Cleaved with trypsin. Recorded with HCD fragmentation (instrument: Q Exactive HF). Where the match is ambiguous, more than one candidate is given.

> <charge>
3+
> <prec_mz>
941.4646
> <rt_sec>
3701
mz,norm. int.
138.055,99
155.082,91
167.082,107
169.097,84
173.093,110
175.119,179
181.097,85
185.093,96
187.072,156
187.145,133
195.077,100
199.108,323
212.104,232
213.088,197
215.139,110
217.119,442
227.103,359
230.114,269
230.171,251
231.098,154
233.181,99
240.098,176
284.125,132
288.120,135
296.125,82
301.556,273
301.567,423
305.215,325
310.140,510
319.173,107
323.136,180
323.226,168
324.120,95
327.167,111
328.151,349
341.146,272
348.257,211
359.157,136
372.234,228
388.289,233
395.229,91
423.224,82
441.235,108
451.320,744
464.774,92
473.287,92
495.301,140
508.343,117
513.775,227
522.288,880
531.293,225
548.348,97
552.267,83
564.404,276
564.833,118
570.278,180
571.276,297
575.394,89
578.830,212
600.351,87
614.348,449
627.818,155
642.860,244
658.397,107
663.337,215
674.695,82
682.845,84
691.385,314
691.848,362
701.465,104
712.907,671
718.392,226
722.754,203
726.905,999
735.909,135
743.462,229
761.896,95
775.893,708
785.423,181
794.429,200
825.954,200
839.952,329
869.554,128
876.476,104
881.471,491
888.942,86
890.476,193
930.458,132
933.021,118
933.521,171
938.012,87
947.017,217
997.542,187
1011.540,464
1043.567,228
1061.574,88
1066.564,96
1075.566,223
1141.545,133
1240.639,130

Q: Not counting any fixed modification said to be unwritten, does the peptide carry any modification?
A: Yes, this peptide has a TMTpro tag on the N-terminus and phosphorylation on S4.

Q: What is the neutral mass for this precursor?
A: The calculation (m/z − 1.00728) × 3 returns 2821.372 Da.

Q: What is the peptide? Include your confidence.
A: (tmtpro)-RRGS(ph)GQDLAGPAPETLEQTEGATP
Probability: 99%

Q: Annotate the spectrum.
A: 199.108 [y2-H2O] | 212.104 [internal GAT-H2O] | 217.119 [y2] | 230.114 [internal GAT] | 288.120 [internal TEG] | 305.215 [tag ion] | 310.140 [internal PET-H2O] | 327.167 [y4-H2O] | 328.151 [internal PET] | 341.146 [internal EQT-H2O] | 359.157 [internal EQT] | 372.234 [b4-H3PO4(2+)] | 441.235 [internal PETL] | 464.774 [b6-H3PO4(2+)] | 522.288 [b7-H3PO4(2+)] | 570.278 [internal PETLE] | 571.276 [b7(2+)] | 578.830 [b8-H3PO4(2+)] | 614.348 [b9-H3PO4(2+)] | 627.818 [b8(2+)] | 642.860 [b10-H3PO4(2+)] | 663.337 [b9(2+)] | 682.845 [b10-H2O(2+)] | 691.385 [b11-H3PO4(2+)] | 691.848 [b10(2+)] | 726.905 [b12-H3PO4(2+)] | 743.462 [b4-H3PO4] | 775.893 [b12(2+)] | 839.952 [b14-H3PO4(2+)] | 888.942 [b14(2+)] | 890.476 [b15-H3PO4(2+)] | 930.458 [b15-H2O(2+)] | 947.017 [b16-H3PO4(2+)] | 1011.540 [b17-H3PO4(2+)] | 1043.567 [b7-H3PO4] | 1075.566 [b18-H3PO4(2+)] | 1141.545 [b7]